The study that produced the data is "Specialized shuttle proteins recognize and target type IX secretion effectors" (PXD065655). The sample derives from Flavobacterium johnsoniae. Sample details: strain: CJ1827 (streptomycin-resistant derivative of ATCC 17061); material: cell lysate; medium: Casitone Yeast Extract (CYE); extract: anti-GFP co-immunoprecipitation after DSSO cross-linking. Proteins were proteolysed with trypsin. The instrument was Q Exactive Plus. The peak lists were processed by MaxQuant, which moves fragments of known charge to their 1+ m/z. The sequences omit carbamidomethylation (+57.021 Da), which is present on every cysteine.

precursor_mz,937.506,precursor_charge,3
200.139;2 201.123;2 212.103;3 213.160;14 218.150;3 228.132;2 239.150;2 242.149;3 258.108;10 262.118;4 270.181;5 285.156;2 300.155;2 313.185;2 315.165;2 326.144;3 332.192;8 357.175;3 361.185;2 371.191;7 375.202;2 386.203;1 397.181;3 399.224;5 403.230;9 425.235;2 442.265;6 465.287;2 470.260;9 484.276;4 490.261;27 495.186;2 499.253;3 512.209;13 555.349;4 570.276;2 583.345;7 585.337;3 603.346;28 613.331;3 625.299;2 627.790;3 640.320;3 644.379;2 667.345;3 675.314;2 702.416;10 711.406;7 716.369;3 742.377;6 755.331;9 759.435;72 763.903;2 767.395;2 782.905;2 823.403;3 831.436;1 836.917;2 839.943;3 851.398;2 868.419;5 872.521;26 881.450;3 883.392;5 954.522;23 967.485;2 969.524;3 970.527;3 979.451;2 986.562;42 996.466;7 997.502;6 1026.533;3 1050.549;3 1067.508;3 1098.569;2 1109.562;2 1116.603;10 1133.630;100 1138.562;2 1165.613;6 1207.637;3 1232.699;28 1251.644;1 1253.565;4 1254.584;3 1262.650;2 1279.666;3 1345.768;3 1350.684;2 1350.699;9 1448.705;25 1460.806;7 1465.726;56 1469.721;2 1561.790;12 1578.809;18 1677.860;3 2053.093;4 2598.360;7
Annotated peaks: 218.15 y_2 +AK, 332.19 y_3 +N, 403.23 y_4 +A, 490.26 y_5 +S, 603.35 y_6 +L, 702.42 y_7 +V, 759.44 y_8 +G, 872.52 y_9 +L, 986.56 y_10 +N, 1133.63 y_11 +F, 1232.70 y_12 +V, 1345.77 y_13 +L, 1460.81 y_14 +D, 1050.55 y_20^2, 2598.36 y_25, 213.16 b_2 +LV, 270.18 b_3 +G, 399.22 b_4 +E, 470.26 b_5 +A, 583.35 b_6 +L, 711.41 b_7 +Q, 954.52 b_9 +KD, 1165.61 b_11 +PN, 1279.67 b_12 +N, 1350.70 b_13 +A, 1465.73 b_14 +D, 1578.81 b_15 +L, 1677.86 b_16 +V, 1026.53 b_19^2 +FNL, 200.14 y_2-H2O, 201.12 y_2-NH3, 315.17 y_3-NH3, 386.20 y_4-NH3, 585.34 y_6-H2O, 969.52 y_10-NH3, 1116.60 y_11-NH3, 1262.65 b_12-NH3, 667.35 b_13-NH3^2, 1448.71 b_14-NH3, 1561.79 b_15-NH3, 442.27 a_5, 555.35 a_6, 212.10 int(PN), 228.13 int(NL), 242.15 int(LQ), 258.11 int(GEA), 262.12 int(FN), 285.16 int(NLG), 300.16 int(ADL), 313.19 int(ALQ), 326.14 int(PNN), 357.18 int(VGEA), 361.19 int(VFN), 371.19 int(GEAL), 375.20 int(FNL), 397.18 int(PNNA), 512.21 int(PNNAD), 970.53 y_10-NH3 isotope
Match: LVGEALQKDPNNADLVFNLGVLSANAK
Conf.: confident
Competing matches: -
Modifications: none
Molecular formula: C124H204N34O40
Calculated monoisotopic mass: 2809.4974 Da
Explained intensity: 85%
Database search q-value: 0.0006
Stretches of unproven order: L1-V2, K8-D9, P10-N11, A26-K27